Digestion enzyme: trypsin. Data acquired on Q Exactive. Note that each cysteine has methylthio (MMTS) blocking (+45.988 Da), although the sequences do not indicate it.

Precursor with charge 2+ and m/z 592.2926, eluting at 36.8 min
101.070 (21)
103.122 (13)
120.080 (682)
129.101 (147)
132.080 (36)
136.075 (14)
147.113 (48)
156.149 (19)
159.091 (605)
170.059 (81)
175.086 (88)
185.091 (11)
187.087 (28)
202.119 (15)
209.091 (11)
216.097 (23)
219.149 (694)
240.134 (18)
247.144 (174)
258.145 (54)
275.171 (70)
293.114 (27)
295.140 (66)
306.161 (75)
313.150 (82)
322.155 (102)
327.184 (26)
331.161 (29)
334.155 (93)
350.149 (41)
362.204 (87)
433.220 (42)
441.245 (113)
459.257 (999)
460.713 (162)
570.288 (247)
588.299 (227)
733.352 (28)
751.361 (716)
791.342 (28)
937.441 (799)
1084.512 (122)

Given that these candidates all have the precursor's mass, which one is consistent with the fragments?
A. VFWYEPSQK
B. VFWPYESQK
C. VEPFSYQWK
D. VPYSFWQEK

Best fit: A
Matched b and y ions per candidate: 10 for A, 8 for B, 2 for C and 2 for D.

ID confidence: near certain
Assigned peaks:
- Q immonium, 101.070
- F immonium, 120.080
- y1-H2O, 129.101
- Y immonium, 136.075
- y1, 147.113
- W immonium, 159.091
- int(PS), 185.091
- int(SQ), 216.097
- a2, 219.149
- b2, 247.144
- y2-NH3, 258.145
- y2, 275.171
- int(YE), 293.114
- int(PSQ-H2O), 295.140
- int(FW-CO), 306.161
- int(PSQ), 313.150
- int(WY-CO), 322.155
- int(FW), 334.155
- int(WY), 350.149
- y3, 362.204
- b3, 433.220
- y4-H2O, 441.245
- y4, 459.257
- y7-NH3²⁺, 460.713
- y5-H2O, 570.288
- y5, 588.299
- y6-H2O, 733.352
- y6, 751.361
- y7, 937.441
- y8, 1084.512